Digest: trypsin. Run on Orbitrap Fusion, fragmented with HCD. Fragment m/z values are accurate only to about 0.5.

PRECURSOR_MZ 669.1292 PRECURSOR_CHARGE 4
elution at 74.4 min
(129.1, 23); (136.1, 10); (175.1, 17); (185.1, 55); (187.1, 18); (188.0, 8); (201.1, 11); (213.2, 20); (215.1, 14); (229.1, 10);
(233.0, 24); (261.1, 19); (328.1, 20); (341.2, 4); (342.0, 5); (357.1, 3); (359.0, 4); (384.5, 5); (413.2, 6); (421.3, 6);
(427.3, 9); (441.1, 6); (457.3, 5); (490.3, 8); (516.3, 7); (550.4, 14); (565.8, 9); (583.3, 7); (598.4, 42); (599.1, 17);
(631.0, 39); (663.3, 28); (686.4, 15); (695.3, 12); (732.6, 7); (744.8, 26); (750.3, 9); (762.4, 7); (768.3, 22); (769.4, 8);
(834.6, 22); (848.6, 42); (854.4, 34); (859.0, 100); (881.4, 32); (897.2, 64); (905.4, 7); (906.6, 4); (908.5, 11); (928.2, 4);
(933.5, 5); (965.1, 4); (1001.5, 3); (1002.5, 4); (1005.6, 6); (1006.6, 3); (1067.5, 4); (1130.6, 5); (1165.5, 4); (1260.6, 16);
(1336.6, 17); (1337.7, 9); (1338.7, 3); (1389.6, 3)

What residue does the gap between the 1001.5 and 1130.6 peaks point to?
The separation is 129.1, consistent with glutamate (E) at residue mass 129.0.

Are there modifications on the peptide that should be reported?
No, none to report.

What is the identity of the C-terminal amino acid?
Arginine, written R.

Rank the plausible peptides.
IEGRPGASLPPLNLKELEKDLIDR (almost certain, 99%)

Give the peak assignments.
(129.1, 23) unassigned; (136.1, 10) unassigned; (175.1, 17) y1; (185.1, 55) unassigned; (187.1, 18) unassigned; (188.0, 8) unassigned; (201.1, 11) unassigned; (213.2, 20) unassigned; (215.1, 14) a2; (229.1, 10) b4 2+;
(233.0, 24) unassigned; (261.1, 19) unassigned; (328.1, 20) unassigned; (341.2, 4) b7 2+; (342.0, 5) unassigned; (357.1, 3) unassigned; (359.0, 4) unassigned; (384.5, 5) unassigned; (413.2, 6) unassigned; (421.3, 6) unassigned;
(427.3, 9) unassigned; (441.1, 6) b9 2+; (457.3, 5) unassigned; (490.3, 8) unassigned; (516.3, 7) y4; (550.4, 14) unassigned; (565.8, 9) y9 2+; (583.3, 7) unassigned; (598.4, 42) y15 3+; (599.1, 17) unassigned;
(631.0, 39) y5; (663.3, 28) b7-H2O; (686.4, 15) y11 2+; (695.3, 12) unassigned; (732.6, 7) unassigned; (744.8, 26) unassigned; (750.3, 9) b8-H2O; (762.4, 7) unassigned; (768.3, 22) b8; (769.4, 8) b8 M+1;
(834.6, 22) unassigned; (848.6, 42) y14 2+; (854.4, 34) y23 3+; (859.0, 100) unassigned; (881.4, 32) b9; (897.2, 64) y15 2+; (905.4, 7) unassigned; (906.6, 4) unassigned; (908.5, 11) unassigned; (928.2, 4) unassigned;
(933.5, 5) unassigned; (965.1, 4) unassigned; (1001.5, 3) y8; (1002.5, 4) unassigned; (1005.6, 6) unassigned; (1006.6, 3) unassigned; (1067.5, 4) unassigned; (1130.6, 5) y9; (1165.5, 4) unassigned; (1260.6, 16) unassigned;
(1336.6, 17) unassigned; (1337.7, 9) unassigned; (1338.7, 3) unassigned; (1389.6, 3) unassigned